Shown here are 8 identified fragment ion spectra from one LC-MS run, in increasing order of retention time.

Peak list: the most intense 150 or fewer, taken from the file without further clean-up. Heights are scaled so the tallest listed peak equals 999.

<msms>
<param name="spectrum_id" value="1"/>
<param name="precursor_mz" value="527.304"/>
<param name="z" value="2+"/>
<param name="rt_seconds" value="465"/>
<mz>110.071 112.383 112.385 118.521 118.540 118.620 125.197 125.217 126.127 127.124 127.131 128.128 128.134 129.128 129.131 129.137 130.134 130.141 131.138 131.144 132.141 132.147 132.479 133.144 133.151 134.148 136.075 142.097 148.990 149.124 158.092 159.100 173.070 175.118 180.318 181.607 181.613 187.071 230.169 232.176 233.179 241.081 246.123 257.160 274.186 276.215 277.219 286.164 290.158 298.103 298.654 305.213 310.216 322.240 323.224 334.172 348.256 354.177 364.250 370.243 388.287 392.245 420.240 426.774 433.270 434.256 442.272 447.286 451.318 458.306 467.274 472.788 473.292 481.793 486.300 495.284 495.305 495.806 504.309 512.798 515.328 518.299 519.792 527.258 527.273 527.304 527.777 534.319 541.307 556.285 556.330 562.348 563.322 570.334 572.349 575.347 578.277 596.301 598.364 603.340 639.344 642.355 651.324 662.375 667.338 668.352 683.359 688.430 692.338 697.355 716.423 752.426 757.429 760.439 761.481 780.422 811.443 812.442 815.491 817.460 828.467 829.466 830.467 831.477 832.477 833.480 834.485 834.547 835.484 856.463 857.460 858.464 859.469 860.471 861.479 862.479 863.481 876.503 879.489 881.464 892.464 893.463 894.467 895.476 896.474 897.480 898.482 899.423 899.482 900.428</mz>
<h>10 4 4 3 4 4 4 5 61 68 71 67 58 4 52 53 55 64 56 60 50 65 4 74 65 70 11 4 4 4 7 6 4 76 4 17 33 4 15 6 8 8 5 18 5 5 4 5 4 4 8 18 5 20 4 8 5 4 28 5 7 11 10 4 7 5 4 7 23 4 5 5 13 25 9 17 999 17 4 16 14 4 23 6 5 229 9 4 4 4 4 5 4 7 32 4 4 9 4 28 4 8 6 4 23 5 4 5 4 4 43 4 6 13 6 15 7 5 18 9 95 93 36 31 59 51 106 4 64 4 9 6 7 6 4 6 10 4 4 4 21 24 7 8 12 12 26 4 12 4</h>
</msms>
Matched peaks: y1 = 175.118; y2 = 274.186; y4 = 458.306; y5 = 515.328; b1 = 392.245; b3 = 596.301; b4 = 667.338; b5 = 780.422; b6 = 879.489; y1-NH3 = 158.092; y2-NH3 = 257.160; y3-NH3 = 370.243; y6-CH4SO = 598.364; b4-CH4SO = 603.340; b5-CH4SO = 716.423; b6-CH4SO = 815.491; a1 = 364.250; a4 = 639.344; a5 = 752.426; precursor-CH4SO²⁺ = 495.305; precursor-H2O²⁺ = 518.299; precursor²⁺ = 527.304; tag ion = 305.213; reporter ion = 126.127; reporter ion = 127.124; reporter ion = 127.131; reporter ion = 128.128; reporter ion = 128.134; reporter ion = 129.128; reporter ion = 129.131; reporter ion = 129.137; reporter ion = 130.134; reporter ion = 130.141; reporter ion = 131.138; reporter ion = 131.144; reporter ion = 132.141; reporter ion = 132.147; reporter ion = 133.144; reporter ion = 133.151; reporter ion = 134.148; precursor-CH4SO²⁺ 13C = 495.806
Best match: [TMTpro]-SM[Oxidation]GAIVR
Probability: 0.90
Chemical formula: C38[13C]7H81N11[15N]2O13S; Source protein: NAD(P) transhydrogenase, mitochondrial (NNT, Q13423); Protein positions: 248-254

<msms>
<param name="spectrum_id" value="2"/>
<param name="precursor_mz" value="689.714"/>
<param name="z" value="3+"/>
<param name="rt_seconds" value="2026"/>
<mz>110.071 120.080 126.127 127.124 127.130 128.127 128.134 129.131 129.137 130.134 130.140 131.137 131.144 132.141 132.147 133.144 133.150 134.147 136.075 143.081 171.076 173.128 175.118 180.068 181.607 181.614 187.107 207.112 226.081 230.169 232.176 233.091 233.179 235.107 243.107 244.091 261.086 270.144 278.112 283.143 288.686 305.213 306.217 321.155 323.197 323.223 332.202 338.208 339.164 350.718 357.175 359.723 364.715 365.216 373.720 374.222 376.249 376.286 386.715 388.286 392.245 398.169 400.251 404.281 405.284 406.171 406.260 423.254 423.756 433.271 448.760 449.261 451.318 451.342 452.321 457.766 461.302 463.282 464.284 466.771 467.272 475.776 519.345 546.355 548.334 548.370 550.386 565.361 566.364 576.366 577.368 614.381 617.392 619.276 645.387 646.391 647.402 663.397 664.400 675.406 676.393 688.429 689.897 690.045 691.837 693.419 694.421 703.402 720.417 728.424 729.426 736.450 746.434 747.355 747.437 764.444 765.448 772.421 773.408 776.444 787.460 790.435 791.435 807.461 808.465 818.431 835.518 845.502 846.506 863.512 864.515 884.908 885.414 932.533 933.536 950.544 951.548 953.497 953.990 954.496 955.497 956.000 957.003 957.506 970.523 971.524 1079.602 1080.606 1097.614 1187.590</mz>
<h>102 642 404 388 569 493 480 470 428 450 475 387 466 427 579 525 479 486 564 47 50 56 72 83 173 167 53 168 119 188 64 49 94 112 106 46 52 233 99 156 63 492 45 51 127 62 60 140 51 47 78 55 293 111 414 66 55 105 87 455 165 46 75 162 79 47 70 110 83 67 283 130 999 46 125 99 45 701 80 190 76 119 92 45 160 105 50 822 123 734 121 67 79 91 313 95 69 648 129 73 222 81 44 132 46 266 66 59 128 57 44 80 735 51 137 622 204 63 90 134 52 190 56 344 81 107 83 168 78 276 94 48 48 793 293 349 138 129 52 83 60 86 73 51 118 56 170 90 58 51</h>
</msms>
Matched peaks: y1 = 451.318; y2 = 565.361; y3 = 693.419; y4 = 807.461; y5 = 970.523; b1 = 392.245; b2 = 463.282; b3 = 576.366; b4 = 663.397; b5 = 764.444; b6 = 863.512; b7 = 950.544; b8 = 1097.614; y2-NH3 = 548.334; y3-H2O = 675.406; y3-NH3 = 676.393; y4-NH3 = 790.435; y5-NH3 = 953.497; y7-NH3 = 1187.590; b4-H2O = 645.387; b5-H2O = 746.434; b6-H2O = 845.502; b7-H2O = 932.533; b8-H2O = 1079.602; a3 = 548.370; a5 = 736.450; a6 = 835.518; internal VS = 187.107; internal SF-CO = 207.112; internal SF = 235.107; internal NQ = 243.107; internal YN = 278.112; internal SFY = 398.169; internal YNQ = 406.171; immonium F = 120.080; immonium Y = 136.075; tag ion = 305.213; reporter ion = 126.127; reporter ion = 127.124; reporter ion = 127.130; reporter ion = 128.127; reporter ion = 128.134; reporter ion = 129.131; reporter ion = 129.137; reporter ion = 130.134; reporter ion = 130.140; reporter ion = 131.137; reporter ion = 131.144; reporter ion = 132.141; reporter ion = 132.147; reporter ion = 133.144; reporter ion = 133.150; reporter ion = 134.147; tag ion 13C = 306.217; y1 13C = 452.321; b2 13C = 464.284; y2 13C = 566.364; b3 13C = 577.368; b4-H2O 13C = 646.391; b4 13C = 664.400; y3 13C = 694.421; b5-H2O 13C = 747.437; b5 13C = 765.448; y4-NH3 13C = 791.435; y4 13C = 808.465; b6-H2O 13C = 846.506; b6 13C = 864.515; b7-H2O 13C = 933.536; b7 13C = 951.548; y5-NH3 13C = 954.496; y5-NH3 13C2 = 955.497; y5 13C = 971.524; b8-H2O 13C = 1080.606
Best match: [TMTpro]-SALSTVSFYNQNK[TMTpro]
Probability: 0.99
Chemical formula: C80[13C]14H149N19[15N]4O28; Source protein: N-acetyltransferase ESCO2 (ESCO2, Q56NI9); Protein positions: 79-91

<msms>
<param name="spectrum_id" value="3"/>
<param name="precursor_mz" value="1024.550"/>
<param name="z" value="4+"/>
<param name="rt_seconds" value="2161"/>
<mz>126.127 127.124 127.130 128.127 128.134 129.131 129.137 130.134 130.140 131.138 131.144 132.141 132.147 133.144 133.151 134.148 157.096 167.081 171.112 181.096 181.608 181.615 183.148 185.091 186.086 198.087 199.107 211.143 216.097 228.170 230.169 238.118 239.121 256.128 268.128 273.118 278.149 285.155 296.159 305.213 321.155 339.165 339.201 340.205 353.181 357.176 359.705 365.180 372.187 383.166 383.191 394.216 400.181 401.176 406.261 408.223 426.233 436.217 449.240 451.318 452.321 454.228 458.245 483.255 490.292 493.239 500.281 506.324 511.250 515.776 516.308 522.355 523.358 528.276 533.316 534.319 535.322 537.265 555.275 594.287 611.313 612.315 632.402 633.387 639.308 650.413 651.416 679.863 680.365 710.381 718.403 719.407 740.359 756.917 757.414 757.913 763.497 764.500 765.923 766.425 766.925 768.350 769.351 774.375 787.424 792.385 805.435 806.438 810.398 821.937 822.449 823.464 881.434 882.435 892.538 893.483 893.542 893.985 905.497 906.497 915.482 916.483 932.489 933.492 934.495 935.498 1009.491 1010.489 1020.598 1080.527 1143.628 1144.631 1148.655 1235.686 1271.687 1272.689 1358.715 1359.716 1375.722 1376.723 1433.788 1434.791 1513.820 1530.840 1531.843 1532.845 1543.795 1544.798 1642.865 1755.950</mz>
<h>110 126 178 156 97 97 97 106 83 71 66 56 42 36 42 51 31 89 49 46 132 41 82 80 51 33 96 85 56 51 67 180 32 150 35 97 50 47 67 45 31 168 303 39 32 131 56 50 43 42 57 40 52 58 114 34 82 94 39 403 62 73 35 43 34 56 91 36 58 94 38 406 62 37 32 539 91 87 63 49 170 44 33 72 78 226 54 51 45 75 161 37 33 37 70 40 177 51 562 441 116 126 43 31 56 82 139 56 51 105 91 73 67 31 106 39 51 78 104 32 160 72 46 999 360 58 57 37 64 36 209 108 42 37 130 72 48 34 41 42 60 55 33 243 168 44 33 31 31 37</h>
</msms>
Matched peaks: y1 = 451.318; y2 = 522.355; y3 = 650.413; y4 = 763.497; y5 = 892.538; y6 = 1020.598; y7 = 1148.655; y8 = 1235.686; y10 = 1433.788; y11 = 1530.840; y11²⁺ = 765.923; y14²⁺ = 893.483; b1 = 406.261; b2 = 534.319; b4 = 718.403; b5 = 805.435; b6 = 933.492; b8 = 1143.628; b9 = 1271.687; b10 = 1358.715; b12 = 1543.795; b13 = 1642.865; b14 = 1755.950; y3-H2O = 632.402; y3-NH3 = 633.387; y11-NH3 = 1513.820; y11-H2O²⁺ = 756.917; y11-NH3²⁺ = 757.414; b2-H2O = 516.308; b5-H2O = 787.424; b6-H2O = 915.482; a2 = 506.324; a6 = 905.497; internal PS-CO = 157.096; internal PS-H2O = 167.081; internal TP-CO = 171.112; internal TP-H2O = 181.096; internal PL-CO = 183.148; internal PS = 185.091; internal GQ = 186.086; internal SQ-H2O = 198.087; internal TP = 199.107; internal PL = 211.143; internal SQ = 216.097; internal PSA-H2O = 238.118; internal PSA = 256.128; internal QSG = 273.118; internal PTP-H2O = 278.149; internal GQV = 285.155; internal PTP = 296.159; internal QPL = 339.201; internal PSAP = 353.181; internal PSAT = 357.176; internal SGQV = 372.187; internal PTPS = 383.191; internal QPSS = 400.181; internal QSGQ = 401.176; internal SQPL = 426.233; internal PSATP = 454.228; internal PLQSG = 483.255; internal PPTSQ = 511.250; internal PSATPT = 555.275; internal PLQSGQ = 611.313; internal PPTSQQ = 639.308; tag ion = 305.213; reporter ion = 126.127; reporter ion = 127.124; reporter ion = 127.130; reporter ion = 128.127; reporter ion = 128.134; reporter ion = 129.131; reporter ion = 129.137; reporter ion = 130.134; reporter ion = 130.140; reporter ion = 131.138; reporter ion = 131.144; reporter ion = 132.141; reporter ion = 132.147; reporter ion = 133.144; reporter ion = 133.151; reporter ion = 134.148; internal PSA-H2O 13C = 239.121; internal QPL 13C = 340.205; y1 13C = 452.321; y2 13C = 523.358; b2 13C = 535.322; internal PLQSGQ 13C = 612.315; y3 13C = 651.416; b4 13C = 719.407; y11-NH3²⁺ 13C = 757.913; y4 13C = 764.500; y11²⁺ 13C = 766.425; y11²⁺ 13C2 = 766.925; b5 13C = 806.438; y5 13C = 893.542; y14²⁺ 13C = 893.985; a6 13C = 906.497; b6-H2O 13C = 916.483; b6 13C = 934.495; b6 13C2 = 935.498; b8 13C = 1144.631; b9 13C = 1272.689; b10 13C = 1359.716; y10 13C = 1434.791; y11 13C = 1531.843; y11 13C2 = 1532.845; b12 13C = 1544.798
Best match: [TMTpro]-TQPSSQPLQSGQVLPSATPTPSAPPTSQQELQAK[TMTpro]
Probability: 0.99
Chemical formula: C165[13C]14H294N44[15N]4O60; Source protein: Nuclear receptor coactivator 5 (NCOA5, Q9HCD5); Protein positions: 401-434

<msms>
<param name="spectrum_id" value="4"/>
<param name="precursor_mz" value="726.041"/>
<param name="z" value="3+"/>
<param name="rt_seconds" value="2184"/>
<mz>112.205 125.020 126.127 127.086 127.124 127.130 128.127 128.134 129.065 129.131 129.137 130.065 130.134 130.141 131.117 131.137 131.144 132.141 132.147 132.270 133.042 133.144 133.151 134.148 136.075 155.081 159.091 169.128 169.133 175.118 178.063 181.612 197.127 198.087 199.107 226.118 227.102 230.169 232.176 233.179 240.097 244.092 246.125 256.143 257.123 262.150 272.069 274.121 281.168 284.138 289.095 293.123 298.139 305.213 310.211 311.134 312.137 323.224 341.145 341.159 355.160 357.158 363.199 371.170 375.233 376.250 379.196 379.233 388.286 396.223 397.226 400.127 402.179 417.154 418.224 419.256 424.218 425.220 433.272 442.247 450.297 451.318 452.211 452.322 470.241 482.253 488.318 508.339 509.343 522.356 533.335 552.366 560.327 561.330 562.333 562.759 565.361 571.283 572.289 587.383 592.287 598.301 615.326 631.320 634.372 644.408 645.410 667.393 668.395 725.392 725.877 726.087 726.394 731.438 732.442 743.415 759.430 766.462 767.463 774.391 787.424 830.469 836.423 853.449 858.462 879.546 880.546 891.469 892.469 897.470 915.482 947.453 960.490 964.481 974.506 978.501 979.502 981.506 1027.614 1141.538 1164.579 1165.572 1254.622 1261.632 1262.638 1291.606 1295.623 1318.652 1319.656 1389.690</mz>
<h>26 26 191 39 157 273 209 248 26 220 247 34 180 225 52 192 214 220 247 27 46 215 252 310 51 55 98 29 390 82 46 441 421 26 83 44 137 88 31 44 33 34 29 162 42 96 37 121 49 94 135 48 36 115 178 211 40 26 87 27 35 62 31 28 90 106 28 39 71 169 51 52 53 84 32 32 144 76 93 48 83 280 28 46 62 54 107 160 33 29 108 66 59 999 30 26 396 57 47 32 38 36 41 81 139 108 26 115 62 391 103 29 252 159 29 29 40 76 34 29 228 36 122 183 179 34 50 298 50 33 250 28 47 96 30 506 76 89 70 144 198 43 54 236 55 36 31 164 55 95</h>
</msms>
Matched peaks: y1 = 175.118; y2 = 262.150; y3 = 375.233; y4 = 488.318; y5 = 587.383; y6 = 644.408; y7 = 731.438; y8 = 891.469; y9 = 978.501; y10 = 1164.579; y11 = 1261.632; y11²⁺ = 631.320; y12 = 1318.652; y13 = 1389.690; b1 = 376.250; b2 = 433.272; b3 = 561.330; b5 = 787.424; b6 = 858.462; b7 = 915.482; y9-H2O = 960.490; b7-H2O = 897.470; a3 = 533.335; a5 = 759.430; a6 = 830.469; internal AGP = 226.118; internal PEA = 298.139; internal GPW = 341.159; internal QPE = 355.160; internal PWS = 371.170; internal PEAGP = 452.211; immonium C(cam) = 133.042; immonium W = 159.091; tag ion = 305.213; reporter ion = 126.127; reporter ion = 127.124; reporter ion = 127.130; reporter ion = 128.127; reporter ion = 128.134; reporter ion = 129.131; reporter ion = 129.137; reporter ion = 130.134; reporter ion = 130.141; reporter ion = 131.137; reporter ion = 131.144; reporter ion = 132.141; reporter ion = 132.147; reporter ion = 133.144; reporter ion = 133.151; reporter ion = 134.148; b3 13C = 562.333; y6 13C = 645.410; y7 13C = 732.442; y8 13C = 892.469; y9 13C = 979.502; y11 13C = 1262.638; y12 13C = 1319.656
Best match: [TMTpro]-AGQPEAGPWSC[Carbamidomethyl]SGVILSR
Probability: 0.99
Chemical formula: C88[13C]7H151N25[15N]2O29S; Source protein: Peroxisomal leader peptide-processing protease (TYSND1, Q2T9J0); Protein positions: 24-41

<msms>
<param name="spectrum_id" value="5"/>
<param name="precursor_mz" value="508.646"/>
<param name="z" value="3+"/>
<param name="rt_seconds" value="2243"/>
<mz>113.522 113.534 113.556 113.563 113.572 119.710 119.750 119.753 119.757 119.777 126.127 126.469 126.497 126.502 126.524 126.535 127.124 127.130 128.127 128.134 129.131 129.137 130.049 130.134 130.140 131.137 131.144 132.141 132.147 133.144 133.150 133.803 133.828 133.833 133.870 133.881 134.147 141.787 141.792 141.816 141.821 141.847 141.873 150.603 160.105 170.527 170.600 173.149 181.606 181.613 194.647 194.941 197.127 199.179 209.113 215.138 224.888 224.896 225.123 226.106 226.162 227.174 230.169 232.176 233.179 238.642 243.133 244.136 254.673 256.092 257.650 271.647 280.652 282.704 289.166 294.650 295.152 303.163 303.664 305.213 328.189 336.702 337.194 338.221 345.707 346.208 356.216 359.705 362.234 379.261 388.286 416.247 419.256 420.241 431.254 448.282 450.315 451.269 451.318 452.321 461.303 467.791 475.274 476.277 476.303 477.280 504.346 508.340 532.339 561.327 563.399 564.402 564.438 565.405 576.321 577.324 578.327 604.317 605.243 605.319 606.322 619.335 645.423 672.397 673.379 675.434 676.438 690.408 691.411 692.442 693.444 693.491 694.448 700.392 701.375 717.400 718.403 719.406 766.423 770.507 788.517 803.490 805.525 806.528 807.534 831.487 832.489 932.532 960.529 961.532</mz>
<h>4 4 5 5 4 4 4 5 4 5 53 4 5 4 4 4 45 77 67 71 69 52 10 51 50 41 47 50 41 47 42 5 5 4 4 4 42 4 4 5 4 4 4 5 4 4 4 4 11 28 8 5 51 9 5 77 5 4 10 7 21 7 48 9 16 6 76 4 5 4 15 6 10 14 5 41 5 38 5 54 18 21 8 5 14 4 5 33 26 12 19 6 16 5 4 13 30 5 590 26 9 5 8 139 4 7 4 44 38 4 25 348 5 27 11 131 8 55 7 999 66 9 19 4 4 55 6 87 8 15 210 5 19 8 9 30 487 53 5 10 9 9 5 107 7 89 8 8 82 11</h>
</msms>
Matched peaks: y1 = 451.318; y1²⁺ = 226.162; y2 = 564.402; y2²⁺ = 282.704; y3 = 693.444; y4 = 806.528; b1 = 362.234; b2 = 476.277; b3 = 605.319; b4 = 718.403; b5 = 831.487; b6 = 960.529; y3-H2O = 675.434; y3-H2O²⁺ = 338.221; y4-H2O = 788.517; b4-H2O = 700.392; b4-NH3 = 701.375; a2 = 448.282; a3 = 577.324; a4 = 690.408; a5 = 803.490; a6 = 932.532; internal IL-CO = 199.179; internal EI-CO = 215.138; internal EI-H2O = 225.123; internal IL = 227.174; internal EI = 243.133; internal EIL = 356.216; tag ion = 305.213; reporter ion = 126.127; reporter ion = 127.124; reporter ion = 127.130; reporter ion = 128.127; reporter ion = 128.134; reporter ion = 129.131; reporter ion = 129.137; reporter ion = 130.134; reporter ion = 130.140; reporter ion = 131.137; reporter ion = 131.144; reporter ion = 132.141; reporter ion = 132.147; reporter ion = 133.144; reporter ion = 133.150; reporter ion = 134.147; internal EI 13C = 244.136; y1 13C = 452.321; b2 13C = 477.280; y2 13C = 565.405; a3 13C = 578.327; b3 13C = 606.322; y3-H2O 13C = 676.438; a4 13C = 691.411; y3 13C = 694.448; b4 13C = 719.406; y4 13C = 807.534; b5 13C = 832.489; b6 13C = 961.532
Best match: [TMTpro]-GNEILELK[TMTpro]
Probability: 0.99
Chemical formula: C56[13C]14H120N12[15N]4O20; Source protein: Nucleoprotein TPR (TPR, P12270); Protein positions: 216-223

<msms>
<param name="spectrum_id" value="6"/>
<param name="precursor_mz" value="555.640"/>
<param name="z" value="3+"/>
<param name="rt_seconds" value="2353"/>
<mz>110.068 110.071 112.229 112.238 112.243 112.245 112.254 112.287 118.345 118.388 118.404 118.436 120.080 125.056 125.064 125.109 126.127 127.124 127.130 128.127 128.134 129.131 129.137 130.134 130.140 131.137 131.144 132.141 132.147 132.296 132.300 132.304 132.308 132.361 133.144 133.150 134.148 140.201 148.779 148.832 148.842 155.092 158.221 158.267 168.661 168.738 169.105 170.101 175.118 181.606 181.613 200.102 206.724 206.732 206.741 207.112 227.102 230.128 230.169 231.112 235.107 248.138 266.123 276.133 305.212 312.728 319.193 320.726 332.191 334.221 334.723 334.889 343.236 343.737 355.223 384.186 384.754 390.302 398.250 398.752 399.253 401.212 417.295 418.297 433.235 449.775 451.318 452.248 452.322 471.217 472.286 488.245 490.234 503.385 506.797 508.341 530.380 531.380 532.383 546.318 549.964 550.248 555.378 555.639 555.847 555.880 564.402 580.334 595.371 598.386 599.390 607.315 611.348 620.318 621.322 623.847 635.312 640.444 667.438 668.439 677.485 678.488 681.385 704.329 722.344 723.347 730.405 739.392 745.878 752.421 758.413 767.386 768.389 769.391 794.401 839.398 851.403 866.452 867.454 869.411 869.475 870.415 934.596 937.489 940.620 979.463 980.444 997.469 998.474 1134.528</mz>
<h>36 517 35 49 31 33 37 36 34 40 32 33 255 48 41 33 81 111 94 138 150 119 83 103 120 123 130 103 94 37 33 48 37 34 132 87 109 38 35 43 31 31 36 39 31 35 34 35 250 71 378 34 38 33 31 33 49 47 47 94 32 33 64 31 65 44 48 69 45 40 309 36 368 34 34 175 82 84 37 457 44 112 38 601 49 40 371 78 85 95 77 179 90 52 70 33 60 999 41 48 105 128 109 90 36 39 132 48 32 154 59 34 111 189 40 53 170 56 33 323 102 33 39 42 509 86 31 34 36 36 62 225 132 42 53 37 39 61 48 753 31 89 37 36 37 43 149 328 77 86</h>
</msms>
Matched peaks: y1 = 175.118; y3 = 401.212; y4 = 488.245; y5 = 635.312; y6 = 722.344; y7 = 869.411; y8 = 997.469; y9 = 1134.528; b1 = 418.297; b2 = 531.380; b3 = 668.439; b3²⁺ = 334.723; b4²⁺ = 398.752; b5²⁺ = 472.286; y3-NH3 = 384.186; y4-NH3 = 471.217; y6-H2O = 704.329; y7-H2O = 851.403; y8-H2O = 979.463; y8-NH3 = 980.444; y8-H2O²⁺ = 490.234; b6-H2O²⁺ = 506.797; b7-H2O²⁺ = 580.334; b8-H2O²⁺ = 623.847; a1 = 390.302; a2 = 503.385; a3 = 640.444; precursor-NH3³⁺ = 549.964; precursor³⁺ = 555.639; internal FS-CO = 207.112; internal PE = 227.102; internal FS = 235.107; internal QF-CO = 248.138; internal HQ = 266.123; internal QF = 276.133; immonium H = 110.071; immonium F = 120.080; tag ion = 305.212; reporter ion = 126.127; reporter ion = 127.124; reporter ion = 127.130; reporter ion = 128.127; reporter ion = 128.134; reporter ion = 129.131; reporter ion = 129.137; reporter ion = 130.134; reporter ion = 130.140; reporter ion = 131.137; reporter ion = 131.144; reporter ion = 132.141; reporter ion = 132.147; reporter ion = 133.144; reporter ion = 133.150; reporter ion = 134.148; b4²⁺ 13C = 399.253; b2 13C = 532.383; y6 13C = 723.347; y7 13C = 870.415; y8 13C = 998.474
Best match: [TMTpro]-LLHQFSFSPER
Probability: 0.99
Chemical formula: C71[13C]7H118N18[15N]2O20; Source protein: Anaphase-promoting complex subunit 2 (ANAPC2, Q9UJX6); Protein positions: 527-537

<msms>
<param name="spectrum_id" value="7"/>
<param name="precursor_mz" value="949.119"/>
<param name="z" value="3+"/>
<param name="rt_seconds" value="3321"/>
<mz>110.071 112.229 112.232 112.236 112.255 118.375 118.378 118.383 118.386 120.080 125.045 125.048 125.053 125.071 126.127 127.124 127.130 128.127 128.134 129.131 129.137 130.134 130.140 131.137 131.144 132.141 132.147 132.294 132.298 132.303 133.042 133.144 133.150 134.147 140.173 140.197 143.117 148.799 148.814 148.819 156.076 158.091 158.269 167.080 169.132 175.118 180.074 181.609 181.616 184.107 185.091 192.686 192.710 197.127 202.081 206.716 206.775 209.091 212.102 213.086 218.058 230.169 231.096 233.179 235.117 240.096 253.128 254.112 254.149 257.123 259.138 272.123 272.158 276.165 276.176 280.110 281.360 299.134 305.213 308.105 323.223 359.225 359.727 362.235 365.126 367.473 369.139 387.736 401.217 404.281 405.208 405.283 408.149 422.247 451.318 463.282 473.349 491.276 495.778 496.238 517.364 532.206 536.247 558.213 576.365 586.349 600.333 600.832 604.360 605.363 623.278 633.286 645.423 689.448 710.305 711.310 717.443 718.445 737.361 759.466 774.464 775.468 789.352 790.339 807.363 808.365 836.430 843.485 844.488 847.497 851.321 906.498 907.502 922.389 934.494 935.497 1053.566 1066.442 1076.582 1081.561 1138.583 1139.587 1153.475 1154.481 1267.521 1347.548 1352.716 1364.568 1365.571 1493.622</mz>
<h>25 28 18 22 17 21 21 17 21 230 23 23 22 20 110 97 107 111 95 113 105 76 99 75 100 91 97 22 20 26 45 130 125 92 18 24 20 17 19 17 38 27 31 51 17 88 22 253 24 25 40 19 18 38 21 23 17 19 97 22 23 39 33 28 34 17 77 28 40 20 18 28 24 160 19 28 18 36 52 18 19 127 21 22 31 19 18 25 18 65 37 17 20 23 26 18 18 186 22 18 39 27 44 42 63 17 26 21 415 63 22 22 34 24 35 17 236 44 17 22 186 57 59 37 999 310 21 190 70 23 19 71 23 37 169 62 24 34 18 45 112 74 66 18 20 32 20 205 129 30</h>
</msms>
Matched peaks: y1 = 175.118; y2 = 276.165; y3 = 405.208; y4 = 536.247; y5 = 623.278; y6 = 710.305; y7 = 807.363; y8 = 922.389; y10 = 1066.442; y11 = 1153.475; y12 = 1267.521; y13 = 1364.568; y14 = 1493.622; b1 = 362.235; b2 = 491.276; b3 = 604.360; b4 = 717.443; b5 = 774.464; b6 = 934.494; b7 = 1081.561; b8 = 1138.583; b10 = 1352.716; y1-NH3 = 158.091; y2-NH3 = 259.138; y7-H2O = 789.352; y7-NH3 = 790.339; y13-NH3 = 1347.548; b3-H2O = 586.349; a2 = 463.282; a3 = 576.365; a4 = 689.448; a6 = 906.498; a7 = 1053.566; internal PS-H2O = 167.080; internal PN-CO = 184.107; internal PS = 185.091; internal NS = 202.081; internal PN = 212.102; internal DP = 213.086; internal GC[Carbamidomethyl] = 218.058; internal TE = 231.096; internal PSS-H2O = 254.112; internal GLT-H2O = 254.149; internal PSS = 272.123; internal GLT = 272.158; internal C[Carbamidomethyl]F-CO = 280.110; internal PNS = 299.134; internal C[Carbamidomethyl]F = 308.105; internal GC[Carbamidomethyl]F = 365.126; internal PSSME = 532.206; internal PNSGSD = 558.213; immonium F = 120.080; immonium C(cam) = 133.042; tag ion = 305.213; reporter ion = 126.127; reporter ion = 127.124; reporter ion = 127.130; reporter ion = 128.127; reporter ion = 128.134; reporter ion = 129.131; reporter ion = 129.137; reporter ion = 130.134; reporter ion = 130.140; reporter ion = 131.137; reporter ion = 131.144; reporter ion = 132.141; reporter ion = 132.147; reporter ion = 133.144; reporter ion = 133.150; reporter ion = 134.147; b3 13C = 605.363; y6 13C = 711.310; b4 13C = 718.445; b5 13C = 775.468; y7 13C = 808.365; a6 13C = 907.502; b6 13C = 935.497; b8 13C = 1139.587; y11 13C = 1154.481; y13 13C = 1365.571
Best match: [TMTpro]-GELLGC[Carbamidomethyl]FGLTEPNSGSDPSSMETR
Probability: 0.90
Chemical formula: C112[13C]7H190N30[15N]2O44S2; Source protein: Glutaryl-CoA dehydrogenase, mitochondrial (GCDH, Q92947); Protein positions: 171-194

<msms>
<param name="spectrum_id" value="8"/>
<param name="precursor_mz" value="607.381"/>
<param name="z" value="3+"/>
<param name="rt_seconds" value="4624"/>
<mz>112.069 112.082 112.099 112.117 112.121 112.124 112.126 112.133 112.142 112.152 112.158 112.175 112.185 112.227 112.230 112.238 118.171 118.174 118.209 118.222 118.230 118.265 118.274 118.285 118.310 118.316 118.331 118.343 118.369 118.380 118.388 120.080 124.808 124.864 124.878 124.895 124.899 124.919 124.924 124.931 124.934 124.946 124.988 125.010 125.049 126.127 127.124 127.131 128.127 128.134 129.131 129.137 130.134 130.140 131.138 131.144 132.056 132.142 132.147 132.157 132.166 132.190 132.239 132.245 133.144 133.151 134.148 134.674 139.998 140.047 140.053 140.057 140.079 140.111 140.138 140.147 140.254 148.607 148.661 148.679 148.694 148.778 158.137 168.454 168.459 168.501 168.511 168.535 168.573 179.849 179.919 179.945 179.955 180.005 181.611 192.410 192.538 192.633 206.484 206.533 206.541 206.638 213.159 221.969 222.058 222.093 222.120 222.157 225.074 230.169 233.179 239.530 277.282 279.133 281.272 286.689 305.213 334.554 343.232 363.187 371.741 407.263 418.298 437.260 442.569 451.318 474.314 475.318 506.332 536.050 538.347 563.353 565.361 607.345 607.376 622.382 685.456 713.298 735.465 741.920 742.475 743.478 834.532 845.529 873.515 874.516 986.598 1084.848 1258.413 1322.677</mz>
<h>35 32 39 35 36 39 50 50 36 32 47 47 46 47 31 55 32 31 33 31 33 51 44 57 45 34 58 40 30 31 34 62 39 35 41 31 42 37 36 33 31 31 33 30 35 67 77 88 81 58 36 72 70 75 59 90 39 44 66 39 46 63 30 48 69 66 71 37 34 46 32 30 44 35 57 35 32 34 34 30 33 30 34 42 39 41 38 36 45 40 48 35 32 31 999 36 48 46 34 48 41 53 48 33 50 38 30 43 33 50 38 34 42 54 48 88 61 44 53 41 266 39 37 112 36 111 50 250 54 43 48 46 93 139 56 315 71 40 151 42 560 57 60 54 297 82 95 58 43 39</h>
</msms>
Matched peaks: y1 = 451.318; y2 = 565.361; y3 = 622.382; y4 = 735.465; y5 = 834.532; y6²⁺ = 474.314; b2 = 475.318; b4 = 685.456; b5 = 742.475; b6 = 873.515; b7 = 986.598; precursor³⁺ = 607.376; tag ion = 305.213; reporter ion = 126.127; reporter ion = 127.124; reporter ion = 127.131; reporter ion = 128.127; reporter ion = 128.134; reporter ion = 129.131; reporter ion = 129.137; reporter ion = 130.134; reporter ion = 130.140; reporter ion = 131.138; reporter ion = 131.144; reporter ion = 132.142; reporter ion = 132.147; reporter ion = 133.144; reporter ion = 133.151; reporter ion = 134.148; b5 13C = 743.478; b6 13C = 874.516
Best match: [TMTpro]-GIPIGMLVLGNK[TMTpro]
Probability: 0.99
Chemical formula: C71[13C]14H148N16[15N]4O20S; Source protein: E3 ubiquitin-protein ligase MYCBP2 (MYCBP2, O75592); Protein positions: 2611-2622

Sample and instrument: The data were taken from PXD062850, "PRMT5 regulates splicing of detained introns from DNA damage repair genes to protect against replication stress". The sample derives from Homo sapiens. Sample details: material: Merkel cell carcinoma cells. Digestion enzyme: trypsin. For these measurements the instrument was Orbitrap Eclipse and fragmentation was done by HCD.